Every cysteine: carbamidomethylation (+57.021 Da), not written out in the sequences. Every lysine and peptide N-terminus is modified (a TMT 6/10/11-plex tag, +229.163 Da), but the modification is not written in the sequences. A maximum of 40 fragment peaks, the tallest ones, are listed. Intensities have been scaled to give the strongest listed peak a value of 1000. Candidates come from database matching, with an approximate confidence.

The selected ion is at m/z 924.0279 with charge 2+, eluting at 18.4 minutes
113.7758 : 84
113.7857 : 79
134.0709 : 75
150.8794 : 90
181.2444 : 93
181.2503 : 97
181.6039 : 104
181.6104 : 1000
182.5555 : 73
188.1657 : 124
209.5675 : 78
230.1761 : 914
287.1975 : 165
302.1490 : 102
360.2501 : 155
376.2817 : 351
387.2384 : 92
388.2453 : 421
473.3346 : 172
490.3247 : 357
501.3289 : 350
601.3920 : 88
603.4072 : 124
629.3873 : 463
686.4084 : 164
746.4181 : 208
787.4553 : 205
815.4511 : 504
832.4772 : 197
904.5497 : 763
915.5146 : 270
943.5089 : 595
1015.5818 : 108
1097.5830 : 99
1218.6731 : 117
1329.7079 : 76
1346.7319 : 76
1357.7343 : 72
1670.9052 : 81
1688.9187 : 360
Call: GTIQGEQPGFINK - 0.99
Formula: C77[13C]8H137N19[15N]2O24 | Matched intensity: 60% | Backbone bonds with an ion: 11 of 12 | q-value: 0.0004 | Protein match: Outer membrane protein Slp (slp, P37194) | Location: 116-128 | Species: Escherichia coli | Observed mass: 1846.041 Da | Termini: one end was not made by the enzyme
Peaks accounted for: 376.28 -> y1, 490.32 -> y2, 603.41 -> y3, 904.55 -> y6, 1218.67 -> y9, 1346.73 -> y10, 287.20 -> b1, 388.25 -> b2, 501.33 -> b3, 629.39 -> b4, 686.41 -> b5, 815.45 -> b6, 943.51 -> b7, 1097.58 -> b9, 1357.73 -> b11, 1015.58 -> y7-NH3, 1329.71 -> y10-NH3, 360.25 -> a2, 473.33 -> a3, 601.39 -> a4, 787.46 -> a6, 915.51 -> prec-NH3²⁺

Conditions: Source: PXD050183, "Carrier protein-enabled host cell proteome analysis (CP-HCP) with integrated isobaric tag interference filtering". Taxonomy: Escherichia coli. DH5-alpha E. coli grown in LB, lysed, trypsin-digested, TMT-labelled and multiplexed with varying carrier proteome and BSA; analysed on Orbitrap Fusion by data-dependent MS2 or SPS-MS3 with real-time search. Sample conditions: strain: DH5-alpha; material: cell lysate digest; medium: LB broth. Protease for the digest: trypsin. Peptides were fragmented with HCD and the spectra were recorded on Orbitrap Fusion.